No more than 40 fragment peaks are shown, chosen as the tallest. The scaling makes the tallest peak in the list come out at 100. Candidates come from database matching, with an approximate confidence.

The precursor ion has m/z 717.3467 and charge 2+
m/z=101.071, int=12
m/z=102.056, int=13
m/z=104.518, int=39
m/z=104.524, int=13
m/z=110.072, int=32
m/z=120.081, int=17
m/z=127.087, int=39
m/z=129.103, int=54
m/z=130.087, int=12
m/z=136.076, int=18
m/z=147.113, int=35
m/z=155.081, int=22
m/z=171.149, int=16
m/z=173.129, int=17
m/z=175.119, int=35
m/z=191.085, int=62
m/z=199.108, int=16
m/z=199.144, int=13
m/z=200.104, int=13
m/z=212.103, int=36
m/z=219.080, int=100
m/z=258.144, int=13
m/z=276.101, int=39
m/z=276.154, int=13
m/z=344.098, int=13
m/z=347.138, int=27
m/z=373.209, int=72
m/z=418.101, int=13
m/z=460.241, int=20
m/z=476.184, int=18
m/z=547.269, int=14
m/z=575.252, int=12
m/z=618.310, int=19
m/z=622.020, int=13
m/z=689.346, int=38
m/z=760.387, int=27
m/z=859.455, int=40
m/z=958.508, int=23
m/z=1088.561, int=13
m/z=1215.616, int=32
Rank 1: M(ox)AGAEVVAAASSPEK
Posterior probability: 90%
Modified residues: oxidation on M1
Calculated mass: 1432.6868 Da
Precursor error: -5.5 ppm
Explained intensity: 73%
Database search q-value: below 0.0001
Marked peaks: 147.113 (y(1)) | 276.154 (y(2)) | 373.209 (y(3)) | 460.241 (y(4)) | 547.269 (y(5)) | 618.310 (y(6)) | 689.346 (y(7)) | 760.387 (y(8)) | 859.455 (y(9)) | 958.508 (y(10)) | 1215.616 (y(13)) | 219.080 (b(2)) | 276.101 (b(3)) | 347.138 (b(4)) | 476.184 (b(5)) | 575.252 (b(6)) | 129.103 (y(1)-H2O) | 130.087 (y(1)-NH3) | 258.144 (y(2)-H2O) | 155.081 (b(2)-CH4SO) | 212.103 (b(3)-CH4SO) | 191.085 (a(2)) | 171.149 (internal VV-CO) | 199.144 (internal VV) | 200.104 (internal AGA) | 102.056 (E immonium)

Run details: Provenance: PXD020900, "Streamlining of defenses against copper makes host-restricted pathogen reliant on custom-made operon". Origin (species): Bordetella bronchiseptica. Conditions of this sample: material: cells; medium: Stainer-Scholte medium. Digested with trypsin. Instrument for these spectra: Q Exactive.